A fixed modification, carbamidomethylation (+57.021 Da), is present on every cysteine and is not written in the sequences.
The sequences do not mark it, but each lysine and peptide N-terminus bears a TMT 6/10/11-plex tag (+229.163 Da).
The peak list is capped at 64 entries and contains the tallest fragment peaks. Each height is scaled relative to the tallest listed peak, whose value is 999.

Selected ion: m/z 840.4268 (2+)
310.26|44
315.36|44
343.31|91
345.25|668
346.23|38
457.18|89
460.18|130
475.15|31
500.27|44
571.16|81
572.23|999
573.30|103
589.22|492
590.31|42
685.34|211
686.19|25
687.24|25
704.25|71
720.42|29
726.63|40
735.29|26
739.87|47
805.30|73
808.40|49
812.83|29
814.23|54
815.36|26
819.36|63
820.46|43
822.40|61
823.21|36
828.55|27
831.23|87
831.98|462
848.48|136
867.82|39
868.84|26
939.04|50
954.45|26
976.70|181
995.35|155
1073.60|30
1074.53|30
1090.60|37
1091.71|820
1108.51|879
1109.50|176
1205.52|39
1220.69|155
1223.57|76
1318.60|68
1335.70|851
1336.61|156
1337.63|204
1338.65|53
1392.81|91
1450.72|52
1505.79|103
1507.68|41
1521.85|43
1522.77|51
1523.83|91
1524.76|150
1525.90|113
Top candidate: LNDLYQDEDGLR
Probability: 0.99
Alternatives: none found
Modifications: only the fixed ones
Chemical formula: C69[13C]4H115N18[15N]O26
Calculated mass: 1678.8365 Da
Precursor mass error: +1.5 ppm
Share of listed intensity explained: 78%
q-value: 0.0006
Protein match: non-specific serine/threonine protein kinase (PAPYR_1119, A0ABQ8UTM3)
Residues: 663-674
Peak identities: y3+ +GLR = 345.25; y4+ +D = 460.18; y5+ +E = 589.22; y6+ +D = 704.25; y8+ +YQ = 995.35; y9+ +L = 1108.51; y10+ +D = 1223.57; y11+ +N = 1337.63; b1+ +L = 343.31; b2+ +N = 457.18; b3+ +D = 572.23; b4+ +L = 685.34; b5+ +Y = 848.48; b6+ +Q = 976.70; b7+ +D = 1091.71; b8+ +E = 1220.69; b9+ +D = 1335.70; b10+ +G = 1392.81; b11+ +L = 1505.79; y5-H2O+ = 571.16; y9-H2O+ = 1090.60; y10-H2O+ = 1205.52; b7-H2O+ = 1073.60; b7-NH3+ = 1074.53; b9-NH3+ = 1318.60; a1+ = 315.36; b3+ iso1 = 573.30; y5+ iso1 = 590.31; y9+ iso1 = 1109.50; b9+ iso1 = 1336.61; y11+ iso1 = 1338.65

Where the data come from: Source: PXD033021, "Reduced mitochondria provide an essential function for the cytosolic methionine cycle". Sample from Paratrimastix pyriformis. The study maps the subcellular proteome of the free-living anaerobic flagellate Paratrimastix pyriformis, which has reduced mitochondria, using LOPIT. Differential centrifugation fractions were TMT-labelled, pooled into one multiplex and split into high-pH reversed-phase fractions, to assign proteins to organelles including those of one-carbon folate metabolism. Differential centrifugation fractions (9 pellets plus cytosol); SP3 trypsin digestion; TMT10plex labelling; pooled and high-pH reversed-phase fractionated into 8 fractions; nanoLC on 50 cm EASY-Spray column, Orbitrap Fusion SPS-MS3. Sample conditions: material: cells; tmt channels: differential centrifugation subcellular fractions (LOPIT). The digest was prepared with trypsin. Fragment spectra were generated by CID and measured on Orbitrap Fusion. Low-resolution MS/MS; allow 0.5 m/z on fragment masses.